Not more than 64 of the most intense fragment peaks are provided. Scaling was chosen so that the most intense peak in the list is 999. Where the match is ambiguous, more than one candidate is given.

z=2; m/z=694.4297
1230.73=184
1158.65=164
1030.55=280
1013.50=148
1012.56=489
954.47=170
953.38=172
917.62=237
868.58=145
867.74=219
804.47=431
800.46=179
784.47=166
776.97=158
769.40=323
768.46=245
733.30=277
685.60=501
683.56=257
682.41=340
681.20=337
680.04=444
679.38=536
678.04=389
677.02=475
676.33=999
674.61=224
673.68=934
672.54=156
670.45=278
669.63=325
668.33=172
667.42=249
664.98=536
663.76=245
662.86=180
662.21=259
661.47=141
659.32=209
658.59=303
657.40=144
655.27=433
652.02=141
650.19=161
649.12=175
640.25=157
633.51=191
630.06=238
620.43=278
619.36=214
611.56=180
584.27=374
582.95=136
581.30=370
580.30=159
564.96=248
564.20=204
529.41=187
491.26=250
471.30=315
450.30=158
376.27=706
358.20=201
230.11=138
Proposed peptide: [+229.1629]-QLIAEIDK[+229.1629] (99%)
Calculated mass: 1386.8488 Da; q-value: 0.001; Protein match: Centrin-4 (Cetn4, Q8K4K1); Neutral mass: 1386.845 Da
Peak labels:
y(1) 376.27
prec-18^2 685.60
b(7) 1012.56
b(4) 655.27
y(5) 804.47
b(3) 584.27
b(2) 471.30
y(7) 1030.55
y(4) 733.30
y(2) 491.26
y(6) 917.62
b(1) 358.20
b(5) 784.47
b(7) 13C 1013.50

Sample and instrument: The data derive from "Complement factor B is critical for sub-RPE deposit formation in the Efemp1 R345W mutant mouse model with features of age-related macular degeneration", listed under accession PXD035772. The sample derives from Mus musculus. Peptides were generated by digestion with trypsin. MS/MS on Orbitrap Fusion Lumos, fragmentation by CID. The fragment scans are low resolution (about ±0.5 m/z).